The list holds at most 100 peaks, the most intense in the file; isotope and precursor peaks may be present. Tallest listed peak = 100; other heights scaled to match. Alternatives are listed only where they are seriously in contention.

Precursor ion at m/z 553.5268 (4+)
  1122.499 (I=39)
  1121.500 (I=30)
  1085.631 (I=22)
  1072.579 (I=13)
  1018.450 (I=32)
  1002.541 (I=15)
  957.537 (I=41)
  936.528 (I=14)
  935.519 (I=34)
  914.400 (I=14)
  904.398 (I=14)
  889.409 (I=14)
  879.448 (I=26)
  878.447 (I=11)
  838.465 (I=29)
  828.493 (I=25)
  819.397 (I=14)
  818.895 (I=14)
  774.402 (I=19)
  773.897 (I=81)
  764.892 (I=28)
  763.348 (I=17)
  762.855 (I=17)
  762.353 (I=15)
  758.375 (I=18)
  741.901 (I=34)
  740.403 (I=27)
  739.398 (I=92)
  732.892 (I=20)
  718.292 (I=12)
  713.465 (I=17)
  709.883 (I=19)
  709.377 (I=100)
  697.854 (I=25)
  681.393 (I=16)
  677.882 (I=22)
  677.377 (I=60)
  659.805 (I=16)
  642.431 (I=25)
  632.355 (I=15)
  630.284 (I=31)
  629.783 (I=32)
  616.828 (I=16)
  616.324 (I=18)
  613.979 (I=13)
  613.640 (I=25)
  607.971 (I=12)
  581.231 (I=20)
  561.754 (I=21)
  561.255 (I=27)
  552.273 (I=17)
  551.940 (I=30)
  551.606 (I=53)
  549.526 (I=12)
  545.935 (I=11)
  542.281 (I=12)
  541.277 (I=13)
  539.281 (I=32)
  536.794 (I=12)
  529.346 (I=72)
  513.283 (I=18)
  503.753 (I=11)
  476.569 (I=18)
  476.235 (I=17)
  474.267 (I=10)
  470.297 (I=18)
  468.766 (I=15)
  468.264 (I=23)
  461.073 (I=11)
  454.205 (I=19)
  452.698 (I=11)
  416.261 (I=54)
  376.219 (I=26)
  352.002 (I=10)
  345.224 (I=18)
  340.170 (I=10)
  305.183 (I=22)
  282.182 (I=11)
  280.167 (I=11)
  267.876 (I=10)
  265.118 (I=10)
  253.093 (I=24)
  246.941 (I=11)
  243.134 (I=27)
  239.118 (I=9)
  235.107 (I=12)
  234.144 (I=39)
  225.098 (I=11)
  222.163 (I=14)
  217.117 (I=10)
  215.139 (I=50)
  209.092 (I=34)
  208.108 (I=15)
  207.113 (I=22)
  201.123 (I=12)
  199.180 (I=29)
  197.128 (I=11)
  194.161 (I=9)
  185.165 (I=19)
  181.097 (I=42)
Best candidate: QPFSVHDNVDHPVSLYAASK (99%)
Theoretical neutral mass: 2210.0756 Da; Intensity explained: 35%; Backbone bonds with an ion: 11 of 19; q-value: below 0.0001; Source protein: NAD-dependent epimerase/dehydratase family protein (CT0230, Q8KFU2); Measured neutral mass: 2210.078 Da
Ions assigned:
ion	m/z
b(2)-H2O	208.108
b(2)-NH3	209.092
y(2)-NH3	217.117
y(2)	234.144
y(3)	305.183
y(4)	376.219
b(8)-H2O²⁺	454.205
y(9)²⁺	468.264
y(9)²⁺ isotope	468.766
y(10)²⁺	536.794
y(5)	539.281
b(5)-H2O	541.277
y(15)³⁺	551.606
y(15)³⁺ isotope	551.940
y(15)³⁺ 2nd isotope	552.273
b(10)-H2O²⁺	561.255
b(10)-H2O²⁺ isotope	561.754
y(17)³⁺	613.640
y(17)³⁺ isotope	613.979
b(11)-H2O²⁺	629.783
b(11)-H2O²⁺ isotope	630.284
y(7)	739.398
y(7) isotope	740.403
y(14)²⁺	758.375
y(8)	838.465
y(9)	935.519
y(9) isotope	936.528
y(10)	1072.579
b(10)-H2O	1121.500
b(10)-H2O isotope	1122.499
Likely co-fragmented peptide: IEGGM[Oxidation]AKEDAILAAVR (3+), giving b(2) 243.134, y(3) 345.224, y(4) 416.261, y(5) 529.346, y(6) 642.431, y(7) 713.465, y(8) 828.493, y(9) 957.537, b(10) 1018.450, y(10) 1085.631

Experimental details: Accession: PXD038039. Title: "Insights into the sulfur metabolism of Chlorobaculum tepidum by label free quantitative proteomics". The sample is from Chlorobaculum tepidum TLS. Experimental condition: material: whole cell lysate; time: 20 hours post incubation. Digestion of the proteins employed trypsin. MS/MS fragmentation: HCD.